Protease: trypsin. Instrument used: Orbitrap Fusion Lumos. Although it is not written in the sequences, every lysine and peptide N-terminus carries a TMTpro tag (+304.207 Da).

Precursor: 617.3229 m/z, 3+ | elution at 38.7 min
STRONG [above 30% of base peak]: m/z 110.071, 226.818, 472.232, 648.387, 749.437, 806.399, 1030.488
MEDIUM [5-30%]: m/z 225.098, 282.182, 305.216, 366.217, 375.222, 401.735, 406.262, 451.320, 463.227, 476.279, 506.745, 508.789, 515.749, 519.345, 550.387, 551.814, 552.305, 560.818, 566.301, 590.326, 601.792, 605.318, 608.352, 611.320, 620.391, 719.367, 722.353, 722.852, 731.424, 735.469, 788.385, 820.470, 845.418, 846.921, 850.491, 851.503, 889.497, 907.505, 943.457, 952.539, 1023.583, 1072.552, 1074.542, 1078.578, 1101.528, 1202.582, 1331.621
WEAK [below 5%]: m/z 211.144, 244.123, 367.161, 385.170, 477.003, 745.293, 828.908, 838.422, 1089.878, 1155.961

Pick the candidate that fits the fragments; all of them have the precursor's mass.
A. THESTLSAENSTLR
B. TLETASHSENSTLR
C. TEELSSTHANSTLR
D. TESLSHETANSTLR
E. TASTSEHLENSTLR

Choice B, TLETASHSENSTLR.

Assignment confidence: near certain, 99%
Peak identities: 110.07 -> imm(H) | 225.10 -> internal-SH | 305.22 -> tag ion | 406.26 -> b1 | 463.23 -> y8-H2O++ | 472.23 -> y8++ | 476.28 -> y4 | 506.75 -> y9-H2O++ | 515.75 -> y9++ | 519.35 -> b2 | 566.30 -> b8++ | 590.33 -> y5 | 601.79 -> y11++ | 611.32 -> p-H2O+++ | 620.39 -> a3 | 648.39 -> b3 | 719.37 -> y6 | 722.35 -> b11-H2O++ | 722.85 -> y13++ | 731.42 -> b4-H2O | 749.44 -> b4 | 788.39 -> y7-H2O | 806.40 -> y7 | 820.47 -> b5 | 838.42 -> b13++ | 889.50 -> b6-H2O | 907.51 -> b6 | 943.46 -> y8 | 1030.49 -> y9 | 1101.53 -> y10 | 1202.58 -> y11 | 1331.62 -> y12